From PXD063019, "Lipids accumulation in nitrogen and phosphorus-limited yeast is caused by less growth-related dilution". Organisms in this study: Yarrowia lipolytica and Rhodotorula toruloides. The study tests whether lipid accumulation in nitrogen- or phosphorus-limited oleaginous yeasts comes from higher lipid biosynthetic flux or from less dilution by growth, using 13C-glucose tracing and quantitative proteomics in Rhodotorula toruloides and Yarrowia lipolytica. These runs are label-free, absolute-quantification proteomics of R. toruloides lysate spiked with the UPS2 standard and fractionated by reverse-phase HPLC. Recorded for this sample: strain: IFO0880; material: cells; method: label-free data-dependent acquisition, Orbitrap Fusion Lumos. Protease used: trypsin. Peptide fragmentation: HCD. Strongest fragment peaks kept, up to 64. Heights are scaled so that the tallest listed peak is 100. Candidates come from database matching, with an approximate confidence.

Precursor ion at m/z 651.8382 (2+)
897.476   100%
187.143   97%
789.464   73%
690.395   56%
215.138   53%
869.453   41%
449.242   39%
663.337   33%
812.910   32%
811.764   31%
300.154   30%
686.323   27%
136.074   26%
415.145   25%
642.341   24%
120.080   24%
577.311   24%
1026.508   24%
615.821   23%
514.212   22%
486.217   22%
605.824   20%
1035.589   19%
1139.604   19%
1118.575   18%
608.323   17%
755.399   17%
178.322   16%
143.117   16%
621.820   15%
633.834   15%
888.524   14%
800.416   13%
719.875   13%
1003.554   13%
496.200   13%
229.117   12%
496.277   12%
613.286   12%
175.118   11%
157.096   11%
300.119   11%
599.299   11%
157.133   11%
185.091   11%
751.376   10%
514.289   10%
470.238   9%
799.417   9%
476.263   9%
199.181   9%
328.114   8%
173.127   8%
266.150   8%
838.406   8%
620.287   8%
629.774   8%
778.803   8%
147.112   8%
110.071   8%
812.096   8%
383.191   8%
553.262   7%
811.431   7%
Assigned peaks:
175.12: y1 +R
476.26: y4 +MAV
577.31: y5 +T
690.40: y6 +I
789.46: y7 +V
888.52: y8 +V
1003.55: y9 +D
1118.58: y10 +D
608.32: y11++ +P
185.09: b2 +SP
300.12: b3 +D
415.15: b4 +D
514.21: b5 +V
613.29: b6 +V
496.20: b5-H2O
157.10: a2
486.22: a5
328.11: int. PDD
Interpretation: SPDDVVITMAVR (99%)
Molecular formula: C55H95N15O19S; Monoisotopic mass: 1301.6649 Da; Precursor mass error: -2.4 ppm; Intensity explained: 28%; Bond coverage: 9 of 11; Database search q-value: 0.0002; Order not fixed by the main ion series: M9-V11